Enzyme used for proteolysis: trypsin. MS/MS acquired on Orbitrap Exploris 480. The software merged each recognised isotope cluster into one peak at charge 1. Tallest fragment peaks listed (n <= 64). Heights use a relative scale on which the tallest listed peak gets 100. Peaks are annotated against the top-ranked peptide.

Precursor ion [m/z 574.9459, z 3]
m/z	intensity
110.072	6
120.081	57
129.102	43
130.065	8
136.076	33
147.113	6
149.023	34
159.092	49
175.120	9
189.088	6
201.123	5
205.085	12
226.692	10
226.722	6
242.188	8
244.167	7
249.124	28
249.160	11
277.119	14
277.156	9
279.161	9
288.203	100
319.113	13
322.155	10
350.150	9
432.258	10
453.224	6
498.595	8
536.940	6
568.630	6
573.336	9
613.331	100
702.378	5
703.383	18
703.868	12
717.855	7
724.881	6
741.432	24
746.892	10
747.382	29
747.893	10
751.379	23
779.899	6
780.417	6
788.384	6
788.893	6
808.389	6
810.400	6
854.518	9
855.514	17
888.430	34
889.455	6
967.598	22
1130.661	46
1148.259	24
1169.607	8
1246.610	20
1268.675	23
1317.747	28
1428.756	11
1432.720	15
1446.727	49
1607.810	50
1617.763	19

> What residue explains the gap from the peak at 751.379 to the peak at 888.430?
A residue mass of 137.059, that of histidine (H), matches the observed gap of 137.051.

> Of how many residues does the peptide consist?
Residues: 15.

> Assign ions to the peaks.
  110.072 imm. H
  120.081 imm. F
  175.120 y1
  249.124 a2
  277.119 b2
  432.258 y4
  751.379 y7
  788.384 y14^2
  888.430 y8
  1246.610 y11
  1446.727 y13

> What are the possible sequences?
FESLMNIHGFDLGSR (99%)

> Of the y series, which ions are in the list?
y1, y4, y7, y8, y11, y13 and y14.

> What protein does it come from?
Mitogen-activated protein kinase 6 (MAPK6, Q16659), residues 5 to 19.

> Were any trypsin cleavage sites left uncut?
Zero missed sites.